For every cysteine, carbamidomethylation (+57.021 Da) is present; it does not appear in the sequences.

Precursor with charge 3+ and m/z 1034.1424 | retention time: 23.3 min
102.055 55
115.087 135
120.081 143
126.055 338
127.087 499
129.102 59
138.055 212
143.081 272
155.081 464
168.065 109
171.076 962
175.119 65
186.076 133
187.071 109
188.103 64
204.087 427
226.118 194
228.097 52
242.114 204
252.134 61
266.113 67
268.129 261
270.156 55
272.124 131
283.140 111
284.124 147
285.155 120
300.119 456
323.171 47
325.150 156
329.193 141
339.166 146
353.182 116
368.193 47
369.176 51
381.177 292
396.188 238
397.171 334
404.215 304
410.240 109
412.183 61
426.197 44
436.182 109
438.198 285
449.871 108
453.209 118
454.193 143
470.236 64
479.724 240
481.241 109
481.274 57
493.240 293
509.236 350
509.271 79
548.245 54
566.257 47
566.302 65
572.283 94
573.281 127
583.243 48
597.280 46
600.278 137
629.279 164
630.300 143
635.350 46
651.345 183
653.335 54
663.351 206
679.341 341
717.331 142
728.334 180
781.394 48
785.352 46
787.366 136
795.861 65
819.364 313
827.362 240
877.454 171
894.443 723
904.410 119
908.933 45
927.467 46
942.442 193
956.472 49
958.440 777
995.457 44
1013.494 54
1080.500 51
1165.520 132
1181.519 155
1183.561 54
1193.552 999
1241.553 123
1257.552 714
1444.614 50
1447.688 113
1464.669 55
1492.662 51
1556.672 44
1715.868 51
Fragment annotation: y1 175.119; y3 329.193; y5 573.281; y6 630.300; y7 717.331; y10 958.440; y10^2+ 479.724; y13 1257.552; y13^2+ 629.279; y16 1556.672; y17^2+ 827.362; b8 679.341; b16 1447.688; y6-CH4SO 566.302; y7-CH4SO 653.335; y9-CH4SO 781.394; y10-CH4SO 894.443; y12-CH4SO 1080.500; y13-CH4SO 1193.552; y13-CH4SO^2+ 597.280; y16-CH4SO 1492.662; b4-H2O 323.171; a8 651.345; immonium E 102.055; immonium F 120.081
First choice: GLP(ox)GPP(ox)GAPGPQGFQGPP(ox)GEP(ox)GEP(ox)GASGPM(ox)GPR 25%; else GLP(ox)GPPGAP(ox)GPQGFQGPP(ox)GEP(ox)GEP(ox)GASGPM(ox)GPR 10%
Localization is not certain.
Precursor neutral mass: 3099.405 Da

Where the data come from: This one is from Homo sapiens. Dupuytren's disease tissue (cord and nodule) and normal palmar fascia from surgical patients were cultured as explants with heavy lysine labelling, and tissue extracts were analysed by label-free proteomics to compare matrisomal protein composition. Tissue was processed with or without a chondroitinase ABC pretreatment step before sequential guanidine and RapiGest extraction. Protein cleavage by trypsin. The measurements were made on Q Exactive.